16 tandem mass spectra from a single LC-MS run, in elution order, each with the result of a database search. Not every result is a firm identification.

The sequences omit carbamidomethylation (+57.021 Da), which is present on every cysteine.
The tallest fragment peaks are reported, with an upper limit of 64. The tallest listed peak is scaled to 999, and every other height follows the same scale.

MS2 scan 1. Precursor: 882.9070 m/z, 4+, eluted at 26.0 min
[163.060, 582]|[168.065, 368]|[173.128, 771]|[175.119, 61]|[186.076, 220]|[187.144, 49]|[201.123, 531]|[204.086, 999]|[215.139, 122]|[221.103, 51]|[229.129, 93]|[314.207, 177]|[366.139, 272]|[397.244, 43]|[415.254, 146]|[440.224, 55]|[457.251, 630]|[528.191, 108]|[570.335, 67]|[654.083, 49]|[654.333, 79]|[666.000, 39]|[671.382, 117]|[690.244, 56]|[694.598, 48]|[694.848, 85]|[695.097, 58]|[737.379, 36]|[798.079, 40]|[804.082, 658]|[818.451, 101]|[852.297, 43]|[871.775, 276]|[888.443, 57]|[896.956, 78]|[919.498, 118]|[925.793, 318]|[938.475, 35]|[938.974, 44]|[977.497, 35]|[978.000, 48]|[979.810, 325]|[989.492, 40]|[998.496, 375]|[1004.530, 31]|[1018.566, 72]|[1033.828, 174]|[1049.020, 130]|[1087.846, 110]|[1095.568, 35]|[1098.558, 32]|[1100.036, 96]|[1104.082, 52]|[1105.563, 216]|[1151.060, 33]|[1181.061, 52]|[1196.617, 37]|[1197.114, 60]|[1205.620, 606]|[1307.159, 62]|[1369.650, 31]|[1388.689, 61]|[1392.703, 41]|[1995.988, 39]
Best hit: unknown

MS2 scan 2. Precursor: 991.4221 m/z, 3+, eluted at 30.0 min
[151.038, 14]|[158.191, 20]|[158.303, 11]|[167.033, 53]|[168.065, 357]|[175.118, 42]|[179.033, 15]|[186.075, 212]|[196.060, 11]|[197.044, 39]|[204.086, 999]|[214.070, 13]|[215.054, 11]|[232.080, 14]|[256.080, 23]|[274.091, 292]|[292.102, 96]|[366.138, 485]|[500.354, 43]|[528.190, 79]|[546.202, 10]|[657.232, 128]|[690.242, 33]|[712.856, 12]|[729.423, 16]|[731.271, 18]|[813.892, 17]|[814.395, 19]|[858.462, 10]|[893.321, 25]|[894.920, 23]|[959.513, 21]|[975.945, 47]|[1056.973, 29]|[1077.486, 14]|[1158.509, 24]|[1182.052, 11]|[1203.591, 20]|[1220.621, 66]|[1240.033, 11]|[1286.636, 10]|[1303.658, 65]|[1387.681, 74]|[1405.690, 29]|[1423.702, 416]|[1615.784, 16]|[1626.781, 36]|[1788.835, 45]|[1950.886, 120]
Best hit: N(+1751.62)FTENDLLVR - 0.90
Labelled peaks: 168.065 HexNAc-2H2O; 175.118 y1; 186.075 HexNAc-H2O; 204.086 HexNAc; 274.091 NeuAc-H2O; 292.102 NeuAc; 366.138 HexHexNAc; 500.354 y4; 528.190 Hex2HexNAc; 657.232 HexHexNAcNeuAc; 729.423 y6; 813.892 Y2²⁺; 814.395 Y2²⁺ isotope; 858.462 y7; 894.920 Y3²⁺; 959.513 y8; 975.945 Y4²⁺; 1056.973 Y5²⁺; 1220.621 Y0; 1423.702 Y1; 1626.781 Y2; 1788.835 Y3; 1950.886 Y4

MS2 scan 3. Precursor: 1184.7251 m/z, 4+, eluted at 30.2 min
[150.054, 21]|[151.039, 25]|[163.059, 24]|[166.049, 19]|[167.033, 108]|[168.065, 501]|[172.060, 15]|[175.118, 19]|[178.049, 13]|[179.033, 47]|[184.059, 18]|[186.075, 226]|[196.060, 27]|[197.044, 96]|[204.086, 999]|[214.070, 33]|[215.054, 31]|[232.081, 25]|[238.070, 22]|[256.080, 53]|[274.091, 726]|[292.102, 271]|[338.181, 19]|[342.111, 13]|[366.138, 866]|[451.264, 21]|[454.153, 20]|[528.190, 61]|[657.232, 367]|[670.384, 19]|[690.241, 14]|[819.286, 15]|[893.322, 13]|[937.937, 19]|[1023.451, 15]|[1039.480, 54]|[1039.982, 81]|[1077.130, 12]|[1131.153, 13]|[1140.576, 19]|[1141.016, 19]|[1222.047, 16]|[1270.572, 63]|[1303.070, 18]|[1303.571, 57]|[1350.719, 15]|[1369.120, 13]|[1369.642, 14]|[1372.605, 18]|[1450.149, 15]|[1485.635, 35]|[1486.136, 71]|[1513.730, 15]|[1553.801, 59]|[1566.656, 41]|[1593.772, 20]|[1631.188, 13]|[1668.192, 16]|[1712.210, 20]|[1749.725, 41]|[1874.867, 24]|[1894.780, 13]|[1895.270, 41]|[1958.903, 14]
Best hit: YNSQN(+2861.00)QSNNQFVLYR - 0.90
Labelled peaks: 168.065 HexNAc-2H2O; 175.118 y1; 186.075 HexNAc-H2O; 204.086 HexNAc; 274.091 NeuAc-H2O; 292.102 NeuAc; 338.181 y2; 366.138 HexHexNAc; 451.264 y3; 528.190 Hex2HexNAc; 657.232 HexHexNAcNeuAc; 937.937 Y0²⁺; 1039.480 Y1²⁺; 1039.982 Y1²⁺ isotope; 1140.576 y9; 1141.016 Y2²⁺; 1222.047 Y3²⁺; 1303.070 Y4²⁺; 1874.867 Y0

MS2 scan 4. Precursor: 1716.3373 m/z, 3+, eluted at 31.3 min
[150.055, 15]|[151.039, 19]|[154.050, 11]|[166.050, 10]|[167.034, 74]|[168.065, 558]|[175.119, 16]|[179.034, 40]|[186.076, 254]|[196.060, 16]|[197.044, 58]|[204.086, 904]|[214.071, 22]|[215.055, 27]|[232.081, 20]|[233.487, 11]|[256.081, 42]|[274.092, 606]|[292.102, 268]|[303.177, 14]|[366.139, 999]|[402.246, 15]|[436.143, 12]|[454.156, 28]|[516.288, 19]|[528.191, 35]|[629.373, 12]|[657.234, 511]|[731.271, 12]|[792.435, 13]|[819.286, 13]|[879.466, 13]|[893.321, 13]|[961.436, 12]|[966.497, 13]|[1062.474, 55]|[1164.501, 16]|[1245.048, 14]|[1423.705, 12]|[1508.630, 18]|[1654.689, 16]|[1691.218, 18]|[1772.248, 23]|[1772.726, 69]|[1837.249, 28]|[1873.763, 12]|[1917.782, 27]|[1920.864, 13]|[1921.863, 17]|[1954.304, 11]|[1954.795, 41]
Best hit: QNQCFYNSSYLNVQR, carrying an N-glycan of composition HexNAc6Hex7NeuAc3 (+3226.132 Da) at an undetermined site - 0.90
Labelled peaks: 168.065 HexNAc-2H2O; 175.119 y1; 186.076 HexNAc-H2O; 204.086 HexNAc; 274.092 NeuAc-H2O; 292.102 NeuAc; 303.177 y2; 366.139 HexHexNAc; 402.246 y3; 516.288 y4; 528.191 Hex2HexNAc; 629.373 y5; 657.234 HexHexNAcNeuAc; 792.435 y6; 879.466 y7; 966.497 y8; 1062.474 Y1²⁺; 1245.048 Y3²⁺; 1920.864 Y0; 1921.863 Y0 isotope

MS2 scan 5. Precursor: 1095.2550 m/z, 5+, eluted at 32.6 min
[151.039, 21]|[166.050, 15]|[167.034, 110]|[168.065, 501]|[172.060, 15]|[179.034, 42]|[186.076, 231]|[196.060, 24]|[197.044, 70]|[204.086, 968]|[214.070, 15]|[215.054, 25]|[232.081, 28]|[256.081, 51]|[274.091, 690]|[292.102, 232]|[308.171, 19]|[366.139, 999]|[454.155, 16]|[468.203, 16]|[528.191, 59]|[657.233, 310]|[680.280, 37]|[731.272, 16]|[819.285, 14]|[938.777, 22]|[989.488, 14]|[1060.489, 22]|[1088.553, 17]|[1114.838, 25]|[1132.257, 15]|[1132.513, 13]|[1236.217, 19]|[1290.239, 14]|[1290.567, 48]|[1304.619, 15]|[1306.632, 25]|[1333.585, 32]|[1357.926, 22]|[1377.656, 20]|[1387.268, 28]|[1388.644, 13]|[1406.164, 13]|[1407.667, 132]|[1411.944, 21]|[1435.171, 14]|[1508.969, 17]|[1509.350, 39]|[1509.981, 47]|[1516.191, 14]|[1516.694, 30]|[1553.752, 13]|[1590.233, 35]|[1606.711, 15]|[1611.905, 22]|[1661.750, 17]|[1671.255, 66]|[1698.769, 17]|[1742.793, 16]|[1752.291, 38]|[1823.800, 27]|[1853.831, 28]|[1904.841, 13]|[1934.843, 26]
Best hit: LGHCPDPVLVNGEFSSSGPVN(+2861.00)VSDK - 0.90
Labelled peaks: 168.065 HexNAc-2H2O; 186.076 HexNAc-H2O; 204.086 HexNAc; 274.091 NeuAc-H2O; 292.102 NeuAc; 308.171 b3; 366.139 HexHexNAc; 468.203 b4; 528.191 Hex2HexNAc; 657.233 HexHexNAcNeuAc; 680.280 b6; 938.777 Y1³⁺; 989.488 b9; 1060.489 Y3³⁺; 1088.553 b10; 1388.644 b13; 1407.667 Y1²⁺; 1590.233 Y3²⁺; 1671.255 Y4²⁺; 1752.291 Y5²⁺; 1853.831 b18

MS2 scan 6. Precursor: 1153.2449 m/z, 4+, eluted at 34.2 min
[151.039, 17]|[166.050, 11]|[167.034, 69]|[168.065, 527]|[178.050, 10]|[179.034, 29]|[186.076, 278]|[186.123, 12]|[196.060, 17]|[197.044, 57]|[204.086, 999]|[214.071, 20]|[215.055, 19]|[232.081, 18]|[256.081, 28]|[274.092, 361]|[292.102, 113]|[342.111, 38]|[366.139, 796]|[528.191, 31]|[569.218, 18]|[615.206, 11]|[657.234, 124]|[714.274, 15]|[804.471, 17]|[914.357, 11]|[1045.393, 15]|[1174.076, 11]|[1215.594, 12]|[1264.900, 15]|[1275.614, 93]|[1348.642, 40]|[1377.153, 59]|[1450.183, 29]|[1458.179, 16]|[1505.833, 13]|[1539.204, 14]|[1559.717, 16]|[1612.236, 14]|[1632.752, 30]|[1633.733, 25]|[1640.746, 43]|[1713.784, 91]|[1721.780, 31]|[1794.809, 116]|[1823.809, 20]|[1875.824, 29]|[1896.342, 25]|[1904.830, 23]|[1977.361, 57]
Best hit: LAGKPTHVN(+2262.81)VSVVMAEVDGTCY - 0.90
Labelled peaks: 168.065 HexNAc-2H2O; 186.076 HexNAc-H2O; 186.123 int. GK; 204.086 HexNAc; 274.092 NeuAc-H2O; 292.102 NeuAc; 342.111 y2; 366.139 HexHexNAc; 528.191 Hex2HexNAc; 615.206 y5; 657.234 HexHexNAcNeuAc; 714.274 y6; 804.471 b8; 914.357 y8; 1045.393 y9; 1174.076 Y0²⁺; 1275.614 Y1²⁺; 1348.642 Y1+Fuc²⁺; 1377.153 Y2²⁺; 1450.183 Y2+Fuc²⁺; 1458.179 Y3²⁺; 1539.204 Y4²⁺

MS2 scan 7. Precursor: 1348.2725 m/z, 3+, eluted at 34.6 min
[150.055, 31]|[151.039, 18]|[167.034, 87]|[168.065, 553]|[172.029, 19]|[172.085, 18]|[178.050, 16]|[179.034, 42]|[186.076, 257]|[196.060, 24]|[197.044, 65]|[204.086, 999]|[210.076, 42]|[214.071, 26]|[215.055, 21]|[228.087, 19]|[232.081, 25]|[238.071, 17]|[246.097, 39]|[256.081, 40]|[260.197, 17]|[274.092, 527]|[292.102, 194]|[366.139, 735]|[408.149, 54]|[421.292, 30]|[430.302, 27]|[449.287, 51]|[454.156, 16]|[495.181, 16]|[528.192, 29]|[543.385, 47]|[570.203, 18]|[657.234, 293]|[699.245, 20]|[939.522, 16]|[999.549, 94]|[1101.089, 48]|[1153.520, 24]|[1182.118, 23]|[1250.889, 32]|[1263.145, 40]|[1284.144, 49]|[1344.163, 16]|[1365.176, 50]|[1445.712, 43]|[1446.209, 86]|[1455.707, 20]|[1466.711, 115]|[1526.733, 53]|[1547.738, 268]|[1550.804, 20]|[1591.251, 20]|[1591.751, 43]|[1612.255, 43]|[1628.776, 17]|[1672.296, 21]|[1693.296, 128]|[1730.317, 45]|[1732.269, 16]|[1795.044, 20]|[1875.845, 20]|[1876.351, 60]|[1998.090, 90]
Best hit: VVLHPN(+2245.80)YSQVDIGLIK with an M+2 precursor - 0.90
Labelled peaks: 168.065 HexNAc-2H2O; 186.076 HexNAc-H2O; 204.086 HexNAc; 260.197 y2; 274.092 NeuAc-H2O; 292.102 NeuAc; 366.139 HexHexNAc; 421.292 a4; 430.302 y4; 449.287 b4; 528.192 Hex2HexNAc; 543.385 y5; 657.234 HexHexNAcNeuAc; 999.549 Y1²⁺; 1101.089 Y2²⁺; 1182.118 Y3²⁺; 1263.145 Y4²⁺; 1344.163 Y5²⁺; 1795.044 Y0; 1998.090 Y1

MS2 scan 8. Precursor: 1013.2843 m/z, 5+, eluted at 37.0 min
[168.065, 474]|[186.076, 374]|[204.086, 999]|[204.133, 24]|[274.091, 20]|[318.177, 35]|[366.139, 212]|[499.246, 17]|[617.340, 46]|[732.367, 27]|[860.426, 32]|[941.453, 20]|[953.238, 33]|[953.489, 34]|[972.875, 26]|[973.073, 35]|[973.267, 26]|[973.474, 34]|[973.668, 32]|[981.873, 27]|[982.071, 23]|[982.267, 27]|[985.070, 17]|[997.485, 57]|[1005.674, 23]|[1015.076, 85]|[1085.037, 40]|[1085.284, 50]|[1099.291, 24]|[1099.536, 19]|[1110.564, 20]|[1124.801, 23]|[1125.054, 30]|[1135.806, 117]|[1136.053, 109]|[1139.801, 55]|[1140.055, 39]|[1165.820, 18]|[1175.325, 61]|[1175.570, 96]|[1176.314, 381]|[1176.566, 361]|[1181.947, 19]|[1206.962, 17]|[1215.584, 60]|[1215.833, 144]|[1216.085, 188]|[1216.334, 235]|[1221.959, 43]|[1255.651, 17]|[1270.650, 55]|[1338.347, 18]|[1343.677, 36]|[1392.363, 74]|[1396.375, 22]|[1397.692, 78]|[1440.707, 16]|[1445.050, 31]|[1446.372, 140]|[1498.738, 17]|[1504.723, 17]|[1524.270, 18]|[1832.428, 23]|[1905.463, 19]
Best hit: no reliable match

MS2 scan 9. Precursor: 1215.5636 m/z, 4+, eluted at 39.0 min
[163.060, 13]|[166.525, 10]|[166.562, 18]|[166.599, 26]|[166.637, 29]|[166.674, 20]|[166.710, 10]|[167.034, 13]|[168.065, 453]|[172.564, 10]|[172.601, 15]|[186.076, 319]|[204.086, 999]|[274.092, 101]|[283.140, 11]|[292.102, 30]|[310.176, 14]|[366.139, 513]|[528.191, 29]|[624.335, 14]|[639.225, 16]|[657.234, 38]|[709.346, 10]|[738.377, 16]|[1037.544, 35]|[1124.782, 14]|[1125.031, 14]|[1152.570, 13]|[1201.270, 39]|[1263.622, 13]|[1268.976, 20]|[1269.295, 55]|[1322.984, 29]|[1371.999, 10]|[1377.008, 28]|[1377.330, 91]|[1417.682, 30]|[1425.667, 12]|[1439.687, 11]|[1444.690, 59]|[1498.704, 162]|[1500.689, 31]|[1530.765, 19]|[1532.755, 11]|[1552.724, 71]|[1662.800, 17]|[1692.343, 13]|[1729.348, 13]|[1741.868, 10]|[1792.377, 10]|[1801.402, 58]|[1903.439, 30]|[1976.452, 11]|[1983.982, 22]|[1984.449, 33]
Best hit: EEQYNSTYRVVSVLTVLHQDWLNGKEYK plus an N-glycan near 1461 Da; its composition is open - 0.90
Labelled peaks: 168.065 HexNAc-2H2O; 186.076 HexNAc-H2O; 204.086 HexNAc; 310.176 y2; 366.139 HexHexNAc; 528.191 Hex2HexNAc; 624.335 y5; 709.346 y11²⁺; 738.377 y6; 1037.544 y8; 1152.570 y9; 1201.270 Y1³⁺; 1322.984 Y3³⁺; 1417.682 y11; 1530.765 y12; 1801.402 Y1²⁺

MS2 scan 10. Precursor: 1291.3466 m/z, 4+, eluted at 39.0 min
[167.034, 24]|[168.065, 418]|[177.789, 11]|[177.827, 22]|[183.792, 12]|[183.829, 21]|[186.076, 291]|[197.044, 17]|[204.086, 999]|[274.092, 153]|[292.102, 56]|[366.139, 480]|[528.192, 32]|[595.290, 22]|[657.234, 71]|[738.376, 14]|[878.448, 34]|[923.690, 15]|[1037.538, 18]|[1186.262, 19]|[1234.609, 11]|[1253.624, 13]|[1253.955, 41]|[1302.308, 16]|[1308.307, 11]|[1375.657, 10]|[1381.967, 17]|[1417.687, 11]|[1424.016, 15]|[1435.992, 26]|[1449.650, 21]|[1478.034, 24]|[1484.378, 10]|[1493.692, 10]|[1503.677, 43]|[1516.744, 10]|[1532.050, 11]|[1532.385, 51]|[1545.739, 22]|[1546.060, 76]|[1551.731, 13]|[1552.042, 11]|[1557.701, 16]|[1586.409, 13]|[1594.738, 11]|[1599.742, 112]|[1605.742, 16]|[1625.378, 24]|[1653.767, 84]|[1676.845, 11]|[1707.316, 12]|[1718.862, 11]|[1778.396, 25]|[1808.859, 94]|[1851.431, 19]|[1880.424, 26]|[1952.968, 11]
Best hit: no peptide assigned

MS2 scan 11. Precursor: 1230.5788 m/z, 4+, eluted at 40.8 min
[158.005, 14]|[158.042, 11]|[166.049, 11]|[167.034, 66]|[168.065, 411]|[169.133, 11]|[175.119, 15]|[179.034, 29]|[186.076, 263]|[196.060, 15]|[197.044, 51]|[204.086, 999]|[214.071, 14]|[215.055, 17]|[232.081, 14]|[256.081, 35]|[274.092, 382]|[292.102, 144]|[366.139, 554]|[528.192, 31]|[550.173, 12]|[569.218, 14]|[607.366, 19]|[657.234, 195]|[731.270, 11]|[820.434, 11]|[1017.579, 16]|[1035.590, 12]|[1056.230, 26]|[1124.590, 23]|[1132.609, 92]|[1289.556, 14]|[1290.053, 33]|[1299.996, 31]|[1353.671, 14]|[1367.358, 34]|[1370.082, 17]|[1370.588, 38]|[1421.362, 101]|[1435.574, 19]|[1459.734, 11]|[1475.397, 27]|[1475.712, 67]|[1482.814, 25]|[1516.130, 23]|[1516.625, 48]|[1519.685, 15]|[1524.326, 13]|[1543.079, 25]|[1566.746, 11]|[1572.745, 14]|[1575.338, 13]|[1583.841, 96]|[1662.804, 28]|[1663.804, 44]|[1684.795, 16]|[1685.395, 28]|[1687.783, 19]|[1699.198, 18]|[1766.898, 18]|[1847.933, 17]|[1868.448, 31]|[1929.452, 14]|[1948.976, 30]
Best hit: no reliable match

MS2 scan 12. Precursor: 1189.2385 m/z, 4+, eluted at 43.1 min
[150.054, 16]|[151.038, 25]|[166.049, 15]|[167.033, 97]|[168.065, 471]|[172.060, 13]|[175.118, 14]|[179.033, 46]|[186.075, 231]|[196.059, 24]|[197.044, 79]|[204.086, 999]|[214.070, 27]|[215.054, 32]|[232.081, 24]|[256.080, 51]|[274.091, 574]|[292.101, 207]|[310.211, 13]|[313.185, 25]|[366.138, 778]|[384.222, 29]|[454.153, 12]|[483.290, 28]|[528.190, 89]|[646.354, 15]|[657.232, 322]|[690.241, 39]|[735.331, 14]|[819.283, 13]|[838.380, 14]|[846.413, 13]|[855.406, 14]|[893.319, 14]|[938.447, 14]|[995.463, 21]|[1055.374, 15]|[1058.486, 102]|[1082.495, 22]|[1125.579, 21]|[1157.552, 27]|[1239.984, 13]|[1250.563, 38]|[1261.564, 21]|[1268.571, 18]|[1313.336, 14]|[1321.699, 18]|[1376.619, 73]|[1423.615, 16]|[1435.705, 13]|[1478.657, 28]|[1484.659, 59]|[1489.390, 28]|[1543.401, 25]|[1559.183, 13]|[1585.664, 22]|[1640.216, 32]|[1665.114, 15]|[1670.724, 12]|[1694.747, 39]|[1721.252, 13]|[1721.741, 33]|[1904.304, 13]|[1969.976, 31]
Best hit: ALQAVYSMMSWPDDVPPEGWN(+2204.77)R - 0.90
Labelled peaks: 168.065 HexNAc-2H2O; 175.118 y1; 186.075 HexNAc-H2O; 204.086 HexNAc; 274.091 NeuAc-H2O; 292.101 NeuAc; 313.185 b3; 366.138 HexHexNAc; 384.222 b4; 483.290 b5; 528.190 Hex2HexNAc; 646.354 b6; 657.232 HexHexNAcNeuAc; 838.380 y7-NH3; 846.413 b8-H2O; 855.406 y7; 995.463 b9; 1082.495 b10; 1250.563 b11-H2O; 1268.571 b11; 1376.619 Y1²⁺; 1559.183 Y3²⁺; 1640.216 Y4²⁺; 1694.747 b15

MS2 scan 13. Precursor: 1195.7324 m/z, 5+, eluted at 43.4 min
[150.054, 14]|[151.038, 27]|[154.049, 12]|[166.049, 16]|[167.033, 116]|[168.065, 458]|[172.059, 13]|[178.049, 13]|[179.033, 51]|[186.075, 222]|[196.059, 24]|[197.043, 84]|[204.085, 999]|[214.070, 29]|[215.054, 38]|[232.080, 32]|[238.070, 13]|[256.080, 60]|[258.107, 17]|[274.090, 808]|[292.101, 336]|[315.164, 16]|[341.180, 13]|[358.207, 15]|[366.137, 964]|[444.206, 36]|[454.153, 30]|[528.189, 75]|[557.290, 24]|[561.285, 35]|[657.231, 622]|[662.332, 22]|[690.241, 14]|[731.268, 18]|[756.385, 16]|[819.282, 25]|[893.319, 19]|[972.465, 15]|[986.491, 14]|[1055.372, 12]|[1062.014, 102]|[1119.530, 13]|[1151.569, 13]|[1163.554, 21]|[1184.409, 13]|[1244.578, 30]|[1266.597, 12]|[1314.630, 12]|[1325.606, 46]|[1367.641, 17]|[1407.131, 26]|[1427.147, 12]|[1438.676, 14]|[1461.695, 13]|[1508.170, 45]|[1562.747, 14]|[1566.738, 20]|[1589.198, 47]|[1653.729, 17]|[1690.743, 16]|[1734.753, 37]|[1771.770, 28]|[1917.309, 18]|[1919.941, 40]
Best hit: no confident match

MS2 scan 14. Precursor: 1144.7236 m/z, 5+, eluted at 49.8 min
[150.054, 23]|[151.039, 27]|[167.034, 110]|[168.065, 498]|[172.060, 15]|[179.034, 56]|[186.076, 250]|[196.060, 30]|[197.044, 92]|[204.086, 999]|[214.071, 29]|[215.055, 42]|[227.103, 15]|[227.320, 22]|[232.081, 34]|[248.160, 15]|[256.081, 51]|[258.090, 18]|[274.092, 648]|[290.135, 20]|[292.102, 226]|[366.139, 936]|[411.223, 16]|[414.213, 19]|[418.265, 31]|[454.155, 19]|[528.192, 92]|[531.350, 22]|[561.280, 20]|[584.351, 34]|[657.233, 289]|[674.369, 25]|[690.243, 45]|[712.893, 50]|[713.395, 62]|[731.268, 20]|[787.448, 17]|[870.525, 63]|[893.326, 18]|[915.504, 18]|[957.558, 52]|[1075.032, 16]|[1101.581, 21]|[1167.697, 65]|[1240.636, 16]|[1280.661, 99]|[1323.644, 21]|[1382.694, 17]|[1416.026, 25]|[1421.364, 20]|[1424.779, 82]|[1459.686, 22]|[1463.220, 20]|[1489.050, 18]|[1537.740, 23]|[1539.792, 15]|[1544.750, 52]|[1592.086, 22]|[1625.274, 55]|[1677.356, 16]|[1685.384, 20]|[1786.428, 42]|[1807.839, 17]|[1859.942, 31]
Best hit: unknown

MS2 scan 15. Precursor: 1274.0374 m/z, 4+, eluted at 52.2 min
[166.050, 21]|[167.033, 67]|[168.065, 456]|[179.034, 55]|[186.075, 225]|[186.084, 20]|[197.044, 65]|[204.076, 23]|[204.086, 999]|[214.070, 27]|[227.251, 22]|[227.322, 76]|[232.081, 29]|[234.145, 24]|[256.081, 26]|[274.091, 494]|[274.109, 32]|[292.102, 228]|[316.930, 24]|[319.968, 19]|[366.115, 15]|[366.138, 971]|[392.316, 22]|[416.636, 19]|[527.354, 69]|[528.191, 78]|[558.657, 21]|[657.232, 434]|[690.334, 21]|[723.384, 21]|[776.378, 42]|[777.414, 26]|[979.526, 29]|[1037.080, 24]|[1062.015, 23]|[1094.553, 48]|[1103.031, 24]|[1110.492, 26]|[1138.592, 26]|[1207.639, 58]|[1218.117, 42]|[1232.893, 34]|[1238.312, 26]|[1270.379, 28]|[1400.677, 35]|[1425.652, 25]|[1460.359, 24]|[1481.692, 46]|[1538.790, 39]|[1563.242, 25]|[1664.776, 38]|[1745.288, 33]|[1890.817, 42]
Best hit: AFITN(+2861.00)FSMIIDGMTYPGIIK - 0.90
Labelled peaks: 168.065 HexNAc-2H2O; 186.075 HexNAc-H2O; 204.086 HexNAc; 274.091 NeuAc-H2O; 292.102 NeuAc; 366.138 HexHexNAc; 527.354 y5; 528.191 Hex2HexNAc; 657.232 HexHexNAcNeuAc; 979.526 y9; 1094.553 y10; 1138.592 b10; 1207.639 y11; 1218.117 Y1²⁺; 1400.677 Y3²⁺; 1481.692 Y4²⁺; 1538.790 y14

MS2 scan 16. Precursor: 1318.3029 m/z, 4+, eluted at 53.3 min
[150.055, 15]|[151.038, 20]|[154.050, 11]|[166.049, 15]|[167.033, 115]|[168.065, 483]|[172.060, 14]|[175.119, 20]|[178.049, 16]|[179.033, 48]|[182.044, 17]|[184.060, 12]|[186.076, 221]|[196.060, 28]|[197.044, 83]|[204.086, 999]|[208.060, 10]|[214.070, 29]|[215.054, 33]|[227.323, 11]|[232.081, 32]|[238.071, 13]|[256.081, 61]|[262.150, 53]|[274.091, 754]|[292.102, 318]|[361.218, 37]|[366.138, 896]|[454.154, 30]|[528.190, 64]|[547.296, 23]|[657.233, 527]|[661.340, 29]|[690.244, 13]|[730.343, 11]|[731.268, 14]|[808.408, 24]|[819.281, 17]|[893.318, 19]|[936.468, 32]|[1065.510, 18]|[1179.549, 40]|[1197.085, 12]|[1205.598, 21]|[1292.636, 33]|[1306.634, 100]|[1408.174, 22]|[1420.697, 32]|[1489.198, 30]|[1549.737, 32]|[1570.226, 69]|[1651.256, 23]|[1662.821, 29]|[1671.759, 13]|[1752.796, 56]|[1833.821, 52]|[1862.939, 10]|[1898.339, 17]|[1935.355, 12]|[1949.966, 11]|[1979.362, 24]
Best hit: MLN(+2861.00)TSSLLEQLNEQFNWVSR - 0.90
Labelled peaks: 168.065 HexNAc-2H2O; 175.119 y1; 186.076 HexNAc-H2O; 204.086 HexNAc; 262.150 y2; 274.091 NeuAc-H2O; 292.102 NeuAc; 361.218 y3; 366.138 HexHexNAc; 528.190 Hex2HexNAc; 547.296 y4; 657.233 HexHexNAcNeuAc; 661.340 y5; 730.343 b7-NH3; 808.408 y6; 936.468 y7; 1065.510 y8; 1179.549 y9; 1292.636 y10; 1306.634 Y1²⁺; 1408.174 Y2²⁺; 1420.697 y11; 1489.198 Y3²⁺; 1549.737 y12; 1570.226 Y4²⁺; 1651.256 Y5²⁺; 1662.821 y13; 1862.939 y15; 1949.966 y16

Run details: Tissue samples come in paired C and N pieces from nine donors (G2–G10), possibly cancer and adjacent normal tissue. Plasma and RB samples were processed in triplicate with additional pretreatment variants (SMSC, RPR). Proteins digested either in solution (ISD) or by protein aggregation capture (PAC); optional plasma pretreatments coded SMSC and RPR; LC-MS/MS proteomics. Conditions of this sample: material: plasma. Proteolysis: trypsin. Precursor fragmentation: HCD.